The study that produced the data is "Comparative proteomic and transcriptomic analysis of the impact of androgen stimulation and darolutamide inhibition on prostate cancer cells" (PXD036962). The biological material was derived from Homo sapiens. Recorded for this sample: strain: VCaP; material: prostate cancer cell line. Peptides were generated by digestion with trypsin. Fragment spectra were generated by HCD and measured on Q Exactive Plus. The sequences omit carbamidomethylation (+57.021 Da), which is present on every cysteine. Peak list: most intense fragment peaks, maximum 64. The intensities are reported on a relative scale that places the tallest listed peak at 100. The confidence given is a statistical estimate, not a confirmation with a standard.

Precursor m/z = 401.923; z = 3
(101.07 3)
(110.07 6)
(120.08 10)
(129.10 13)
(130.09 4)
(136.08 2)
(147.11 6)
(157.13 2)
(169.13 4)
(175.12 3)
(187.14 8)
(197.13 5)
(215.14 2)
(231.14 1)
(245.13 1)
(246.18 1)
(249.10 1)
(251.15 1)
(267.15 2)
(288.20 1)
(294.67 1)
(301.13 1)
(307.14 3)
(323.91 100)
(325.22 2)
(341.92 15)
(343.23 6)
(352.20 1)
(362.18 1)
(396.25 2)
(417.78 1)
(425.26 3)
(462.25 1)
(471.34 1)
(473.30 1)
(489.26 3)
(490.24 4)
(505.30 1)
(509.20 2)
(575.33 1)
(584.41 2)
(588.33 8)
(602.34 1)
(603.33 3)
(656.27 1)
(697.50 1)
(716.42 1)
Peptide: QLQHLLKPVK (almost certain)
Modifications: none; Calculated mass: 1202.7499 Da; Bonds covered: 7 of 9; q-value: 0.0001; Source protein: Inositol 1,4,5-trisphosphate-gated calcium channel ITPR3 (ITPR3, Q14573); Protein positions: 2066-2075; Measured neutral mass: 1202.747 Da
Peaks accounted for:
(101.07 3) a1
(110.07 6) H immonium
(120.08 10) ?
(129.10 13) y1-18
(130.09 4) y1-17
(136.08 2) ?
(147.11 6) y1
(157.13 2) ?
(169.13 4) ?
(175.12 3) ?
(187.14 8) ?
(197.13 5) ?
(215.14 2) ?
(231.14 1) ?
(245.13 1) b4-18(2+)
(246.18 1) y2
(249.10 1) ?
(251.15 1) ?
(267.15 2) ?
(288.20 1) ?
(294.67 1) ?
(301.13 1) ?
(307.14 3) ?
(323.91 100) ?
(325.22 2) y3-18
(341.92 15) ?
(343.23 6) y3
(352.20 1) b3-18
(362.18 1) ?
(396.25 2) p-17(3+)
(417.78 1) y7(2+)
(425.26 3) ?
(462.25 1) ?
(471.34 1) y4
(473.30 1) y8-17(2+)
(489.26 3) b4-18
(490.24 4) b4-17
(505.30 1) ?
(509.20 2) ?
(575.33 1) ?
(584.41 2) y5
(588.33 8) ?
(602.34 1) b5-18
(603.33 3) b5-17
(656.27 1) ?
(697.50 1) y6
(716.42 1) b6-17